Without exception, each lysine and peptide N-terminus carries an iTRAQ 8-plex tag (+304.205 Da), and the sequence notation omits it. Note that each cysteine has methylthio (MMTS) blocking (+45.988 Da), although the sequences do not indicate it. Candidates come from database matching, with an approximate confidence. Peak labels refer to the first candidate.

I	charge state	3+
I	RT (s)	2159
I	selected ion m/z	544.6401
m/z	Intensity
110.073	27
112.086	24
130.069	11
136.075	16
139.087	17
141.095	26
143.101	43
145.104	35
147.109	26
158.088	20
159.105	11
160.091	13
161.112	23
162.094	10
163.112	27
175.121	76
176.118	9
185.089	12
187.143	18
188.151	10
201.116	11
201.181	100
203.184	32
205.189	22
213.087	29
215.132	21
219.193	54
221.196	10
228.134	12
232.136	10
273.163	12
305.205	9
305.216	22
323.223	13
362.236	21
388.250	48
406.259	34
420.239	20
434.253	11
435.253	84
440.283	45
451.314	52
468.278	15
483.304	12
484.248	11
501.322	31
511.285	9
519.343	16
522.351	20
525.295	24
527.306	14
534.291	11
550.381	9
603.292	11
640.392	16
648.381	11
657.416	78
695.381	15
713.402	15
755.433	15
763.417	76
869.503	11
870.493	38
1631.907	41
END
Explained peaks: 175.121 y1, 657.416 y5, 869.503 y7, 435.253 y7²⁺, 406.259 b1, 519.343 b2, 648.381 b3, 763.417 b4, 527.306 y4-NH3, 640.392 y5-NH3, 484.248 y8-NH3²⁺, 1631.907 precursor, 483.304 int LNVR, 695.381 int PDLNVR, 112.086 imm(R-NH3), 305.216 cleaved tag
Best match: TLEDPDLNVRR (very strong)
Modifications: only the fixed ones | Chemical formula: C62[13C]7H118N21[15N]O23 | Theoretical neutral mass: 1630.8945 Da | Share of listed intensity explained: 33% | Bond coverage: 6 of 10 | Protein: Cullin-associated NEDD8-dissociated protein 1 (CAND1, Q86VP6) | Organism: Homo sapiens | Measured neutral mass: 1630.898 Da | Order taken from the database: P5-D6, L7-R10

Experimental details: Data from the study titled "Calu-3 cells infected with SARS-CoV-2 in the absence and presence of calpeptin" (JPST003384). Derived from Homo sapiens. Recorded for this sample: strain: Calu-3; material: cells. Enzyme: trypsin. Acquired on TripleTOF 5600.